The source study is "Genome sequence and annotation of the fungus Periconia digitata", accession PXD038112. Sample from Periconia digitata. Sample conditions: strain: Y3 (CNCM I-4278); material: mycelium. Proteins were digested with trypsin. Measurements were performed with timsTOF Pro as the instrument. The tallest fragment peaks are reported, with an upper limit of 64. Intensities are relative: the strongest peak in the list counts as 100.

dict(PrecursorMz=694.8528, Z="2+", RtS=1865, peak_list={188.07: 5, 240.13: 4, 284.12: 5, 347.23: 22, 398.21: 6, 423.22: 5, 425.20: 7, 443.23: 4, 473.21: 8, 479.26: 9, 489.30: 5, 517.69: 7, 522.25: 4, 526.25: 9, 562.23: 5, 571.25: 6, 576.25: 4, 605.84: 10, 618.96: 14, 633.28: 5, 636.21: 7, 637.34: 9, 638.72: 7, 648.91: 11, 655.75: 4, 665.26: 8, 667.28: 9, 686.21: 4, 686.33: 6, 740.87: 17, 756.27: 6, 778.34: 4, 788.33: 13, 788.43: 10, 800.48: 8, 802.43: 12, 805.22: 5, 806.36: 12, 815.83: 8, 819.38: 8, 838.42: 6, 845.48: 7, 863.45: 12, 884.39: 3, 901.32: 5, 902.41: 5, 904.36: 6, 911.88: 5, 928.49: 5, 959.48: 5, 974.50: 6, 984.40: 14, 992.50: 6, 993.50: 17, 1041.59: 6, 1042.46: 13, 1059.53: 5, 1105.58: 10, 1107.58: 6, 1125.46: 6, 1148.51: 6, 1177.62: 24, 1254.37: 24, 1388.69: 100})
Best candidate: DPAIENM[Oxidation]IAALSK
How sure: strong, 90%
Error: -7.7 ppm
Intensity explained: 36%
Bonds covered: 6 of 12
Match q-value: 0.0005
Protein's organism: Periconia digitata
Order not shown by the fragments: P2-A3, N6-I8, L11-K13
Assignments: {"284.12": "b3", "347.23": "y3", "423.22": "y8-H2O^2", "489.30": "y5", "526.25": "b5", "637.34": "y12^2", "686.33": "p-NH3^2", "863.45": "y8", "928.49": "y9-CH4SO", "974.50": "y9-H2O", "992.50": "y9", "1041.59": "y10-CH4SO", "1042.46": "b10", "1105.58": "y10", "1388.69": "p"}